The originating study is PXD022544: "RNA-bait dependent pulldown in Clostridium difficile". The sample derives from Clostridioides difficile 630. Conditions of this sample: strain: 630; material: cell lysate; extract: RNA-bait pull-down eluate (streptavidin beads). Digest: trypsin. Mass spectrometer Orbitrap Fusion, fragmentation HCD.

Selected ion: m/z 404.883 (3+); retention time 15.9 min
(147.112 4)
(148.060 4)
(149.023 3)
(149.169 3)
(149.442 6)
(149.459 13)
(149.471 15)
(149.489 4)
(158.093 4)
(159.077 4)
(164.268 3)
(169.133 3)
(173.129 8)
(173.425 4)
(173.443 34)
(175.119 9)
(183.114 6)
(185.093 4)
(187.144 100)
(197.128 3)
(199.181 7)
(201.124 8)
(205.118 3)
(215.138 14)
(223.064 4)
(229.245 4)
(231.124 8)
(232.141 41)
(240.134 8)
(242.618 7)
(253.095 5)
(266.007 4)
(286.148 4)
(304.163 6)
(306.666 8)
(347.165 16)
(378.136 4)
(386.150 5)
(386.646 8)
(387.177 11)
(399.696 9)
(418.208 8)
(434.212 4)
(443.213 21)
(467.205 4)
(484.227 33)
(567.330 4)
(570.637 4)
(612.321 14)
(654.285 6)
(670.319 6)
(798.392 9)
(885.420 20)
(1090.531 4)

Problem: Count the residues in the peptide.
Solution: It has 11 residues.

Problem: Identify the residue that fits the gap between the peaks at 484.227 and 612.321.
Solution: That is a gap of 128.094, so it matches lysine (K) (residue mass 128.095).

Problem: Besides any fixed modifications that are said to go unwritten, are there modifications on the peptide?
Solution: None.

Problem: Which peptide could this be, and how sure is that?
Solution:
* TLISGEKHDGR, 0.99

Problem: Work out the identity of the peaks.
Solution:
| m/z | ion |
|---|---|
| 158.09 | y1-NH3 |
| 173.13 | int(IS-CO) |
| 175.12 | y1 |
| 183.11 | int(IS-H2O) |
| 187.14 | a2 |
| 197.13 | b2-H2O |
| 201.12 | int(IS) |
| 215.14 | b2 |
| 232.14 | y2 |
| 242.62 | y4²⁺ |
| 253.10 | int(HD) |
| 306.67 | y5²⁺ |
| 347.17 | y3 |
| 399.70 | y7²⁺ |
| 434.21 | y8-H2O²⁺ |
| 443.21 | y8²⁺ |
| 467.21 | y4-NH3 |
| 484.23 | y4 |
| 612.32 | y5 |
| 798.39 | y7 |
| 885.42 | y8 |